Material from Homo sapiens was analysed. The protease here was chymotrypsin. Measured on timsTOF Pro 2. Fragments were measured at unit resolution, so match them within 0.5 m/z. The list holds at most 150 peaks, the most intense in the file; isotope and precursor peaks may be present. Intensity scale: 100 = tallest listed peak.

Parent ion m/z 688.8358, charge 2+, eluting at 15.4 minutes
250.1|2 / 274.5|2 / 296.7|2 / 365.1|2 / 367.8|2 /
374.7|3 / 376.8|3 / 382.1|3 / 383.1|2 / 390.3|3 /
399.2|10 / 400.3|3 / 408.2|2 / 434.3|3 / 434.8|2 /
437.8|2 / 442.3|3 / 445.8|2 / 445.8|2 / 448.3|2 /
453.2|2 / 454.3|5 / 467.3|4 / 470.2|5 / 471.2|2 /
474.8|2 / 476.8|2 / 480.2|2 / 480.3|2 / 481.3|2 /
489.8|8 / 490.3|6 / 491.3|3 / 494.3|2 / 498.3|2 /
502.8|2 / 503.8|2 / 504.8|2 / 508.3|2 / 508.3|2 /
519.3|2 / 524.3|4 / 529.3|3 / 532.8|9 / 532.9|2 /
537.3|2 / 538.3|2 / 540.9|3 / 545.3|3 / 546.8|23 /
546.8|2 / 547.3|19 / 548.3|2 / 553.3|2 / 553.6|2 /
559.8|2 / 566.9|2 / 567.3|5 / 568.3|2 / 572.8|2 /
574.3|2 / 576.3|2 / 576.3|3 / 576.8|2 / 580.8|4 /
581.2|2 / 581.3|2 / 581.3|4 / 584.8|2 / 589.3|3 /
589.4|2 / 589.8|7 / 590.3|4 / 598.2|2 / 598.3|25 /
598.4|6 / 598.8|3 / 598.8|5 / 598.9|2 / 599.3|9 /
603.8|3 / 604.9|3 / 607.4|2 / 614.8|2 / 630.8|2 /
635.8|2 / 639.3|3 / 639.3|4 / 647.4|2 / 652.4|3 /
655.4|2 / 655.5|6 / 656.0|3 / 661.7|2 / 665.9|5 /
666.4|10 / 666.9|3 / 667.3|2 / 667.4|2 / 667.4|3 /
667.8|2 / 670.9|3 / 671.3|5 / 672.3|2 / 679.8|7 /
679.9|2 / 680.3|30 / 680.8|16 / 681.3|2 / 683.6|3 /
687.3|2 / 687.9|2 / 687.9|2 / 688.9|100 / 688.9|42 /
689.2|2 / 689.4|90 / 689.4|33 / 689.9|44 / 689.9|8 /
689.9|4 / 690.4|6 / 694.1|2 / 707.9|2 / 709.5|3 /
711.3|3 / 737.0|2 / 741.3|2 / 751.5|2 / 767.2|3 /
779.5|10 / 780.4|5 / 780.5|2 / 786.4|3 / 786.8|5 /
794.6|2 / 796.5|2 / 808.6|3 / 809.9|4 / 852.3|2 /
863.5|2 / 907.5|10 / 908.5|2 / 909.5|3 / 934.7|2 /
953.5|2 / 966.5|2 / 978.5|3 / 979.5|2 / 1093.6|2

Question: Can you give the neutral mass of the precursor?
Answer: First m/z − 1.00728, then × 2: 1375.657 Da.

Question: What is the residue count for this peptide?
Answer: A total of 12 residues.

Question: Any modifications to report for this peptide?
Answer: Nope.

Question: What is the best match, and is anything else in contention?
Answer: TGIKHELQANCY
Confidence: 99%
Alternative assignments: none

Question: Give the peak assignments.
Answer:
399.2 y3
470.2 y4
598.3 y5
711.3 y6
400.3 b4
537.3 b5
666.4 b6
779.5 b7
907.5 b8
978.5 b9
546.8 b10 2+
453.2 y4-NH3
581.2 y5-NH3
519.3 b5-H2O
679.8 precursor-H2O 2+
471.2 y4 iso1
780.4 b7 iso1
908.5 b8 iso1
979.5 b9 iso1

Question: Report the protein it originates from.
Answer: Cofilin-1 (CFL1, P23528), residues 129 to 140.